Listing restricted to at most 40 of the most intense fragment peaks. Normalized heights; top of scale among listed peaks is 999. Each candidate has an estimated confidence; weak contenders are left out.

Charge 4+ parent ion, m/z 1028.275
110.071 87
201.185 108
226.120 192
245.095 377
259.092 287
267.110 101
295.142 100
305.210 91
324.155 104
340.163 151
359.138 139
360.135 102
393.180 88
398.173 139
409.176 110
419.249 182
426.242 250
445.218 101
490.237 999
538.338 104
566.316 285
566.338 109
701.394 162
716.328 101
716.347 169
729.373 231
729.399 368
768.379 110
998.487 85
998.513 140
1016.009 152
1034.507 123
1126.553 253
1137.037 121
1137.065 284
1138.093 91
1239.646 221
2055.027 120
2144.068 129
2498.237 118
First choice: [+304.2054]-NFYPGDQLPLWHEELEPQNSLLDILGAPEPM[+15.9949]NI
How sure: 0.90
Theoretical neutral mass: 4109.0399 Da; Intensity explained: 69%; Bonds covered: 13 of 32; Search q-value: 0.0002; Protein match: Proteasome subunit beta (Ahy_A10g048019, A0A445B427); Residues: 219-251; Protein's organism: Arachis hypogaea; Neutral mass: 4109.071 Da; Order not shown by the fragments: P4-D6, P9-E14, P17-Q18, N19-A27, P28-E29, M31-I33
Peaks accounted for: y4 (490.237) | PM[+15.9949] internal (245.095) | b3 (729.399) | EE internal (259.092) | b2 (566.316) | b16 2+ (1137.065) | b7 (1126.553) | b8 (1239.646) | PQ internal (226.120) | b1 (419.249) | a3 (701.394) | b14 2+ (1016.009) | PQN internal (340.163) | PM[+15.9949]N internal (359.138) | b15 (2144.068) | b18 (2498.237) | PEP internal (324.155) | a2 (538.338) | HE internal (267.110) | y6 (716.328) | y3 (393.180) | Imm-H (110.071) | b6 (998.487)

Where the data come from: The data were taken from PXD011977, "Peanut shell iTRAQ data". Origin (species): Arachis hypogaea. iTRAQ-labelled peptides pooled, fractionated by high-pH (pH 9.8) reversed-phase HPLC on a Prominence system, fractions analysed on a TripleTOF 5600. Recorded for this sample: run type: fraction series; material: shell; extract: high-pH reversed-phase peptide fraction; itraq channels: mixed treatment conditions. Proteins were proteolysed with trypsin. Note that the instrument was TripleTOF 5600.